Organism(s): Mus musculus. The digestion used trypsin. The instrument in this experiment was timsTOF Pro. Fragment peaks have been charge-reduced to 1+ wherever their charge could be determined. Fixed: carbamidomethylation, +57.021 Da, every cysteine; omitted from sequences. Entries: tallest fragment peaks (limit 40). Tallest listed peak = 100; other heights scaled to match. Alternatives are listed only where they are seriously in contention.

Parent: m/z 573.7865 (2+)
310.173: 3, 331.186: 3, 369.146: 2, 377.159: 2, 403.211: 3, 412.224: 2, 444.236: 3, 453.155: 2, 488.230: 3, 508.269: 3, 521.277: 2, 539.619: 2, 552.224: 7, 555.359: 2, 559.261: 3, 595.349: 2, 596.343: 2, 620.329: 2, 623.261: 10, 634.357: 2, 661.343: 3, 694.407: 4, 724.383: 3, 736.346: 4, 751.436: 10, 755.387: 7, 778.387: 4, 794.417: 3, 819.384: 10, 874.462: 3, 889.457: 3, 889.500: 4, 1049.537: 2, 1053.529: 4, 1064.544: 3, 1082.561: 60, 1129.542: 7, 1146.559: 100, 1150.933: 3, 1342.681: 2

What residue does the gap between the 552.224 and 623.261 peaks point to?
A difference of 71.037 is observed; it matches alanine (A), residue mass 71.037.

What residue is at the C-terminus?
K, lysine.

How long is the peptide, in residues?
The peptide is 10 residues long.

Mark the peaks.
y2 +YK (310.173); y5 +AIT (595.349); y6 +V (694.407); y7 +G (751.436); b4 (453.155); b5 +V (552.224); b6 +A (623.261); b7 +I (736.346); b6-CH4SO (559.261); b8-H2O (819.384); p (1146.559)

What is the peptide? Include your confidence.
(-17.03)-QM(+15.99)HGVAITYK
Confidence in the match: 0.99